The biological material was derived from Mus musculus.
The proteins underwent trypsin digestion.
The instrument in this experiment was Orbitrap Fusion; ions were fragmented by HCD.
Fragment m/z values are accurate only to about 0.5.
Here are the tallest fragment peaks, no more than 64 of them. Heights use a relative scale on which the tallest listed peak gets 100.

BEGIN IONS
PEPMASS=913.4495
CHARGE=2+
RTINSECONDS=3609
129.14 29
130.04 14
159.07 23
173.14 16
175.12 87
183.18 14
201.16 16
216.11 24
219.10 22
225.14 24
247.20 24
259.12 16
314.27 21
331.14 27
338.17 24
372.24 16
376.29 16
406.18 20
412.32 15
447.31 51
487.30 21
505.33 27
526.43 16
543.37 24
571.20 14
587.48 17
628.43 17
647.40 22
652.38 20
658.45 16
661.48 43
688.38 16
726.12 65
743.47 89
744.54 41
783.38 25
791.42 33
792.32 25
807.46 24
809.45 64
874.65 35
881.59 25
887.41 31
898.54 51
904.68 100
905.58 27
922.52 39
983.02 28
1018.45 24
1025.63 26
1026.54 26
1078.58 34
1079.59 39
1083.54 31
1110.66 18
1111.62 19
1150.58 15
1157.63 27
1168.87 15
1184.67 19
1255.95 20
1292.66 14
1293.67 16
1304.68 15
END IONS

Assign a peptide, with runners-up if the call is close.
VFEEFMQGDAEVLRR (99%)

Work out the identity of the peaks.
175.12 y1, 331.14 y2, 543.37 y4, 743.47 y6, 661.48 y11^2+, 726.12 y12^2+, 247.20 b2, 376.29 b3, 505.33 b4, 652.38 b5, 783.38 b6, 1083.54 b9, 314.27 y2-17, 526.43 y4-17, 1025.63 y9-18, 1157.63 y10-17, 1304.68 y11-17, 487.30 b4-18, 219.10 a2, 904.68 p-18^2+, 744.54 y6 iso1

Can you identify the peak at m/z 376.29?
The signal at m/z 376.29 is annotated b3: the first 3 residues (VFE), charge 1+.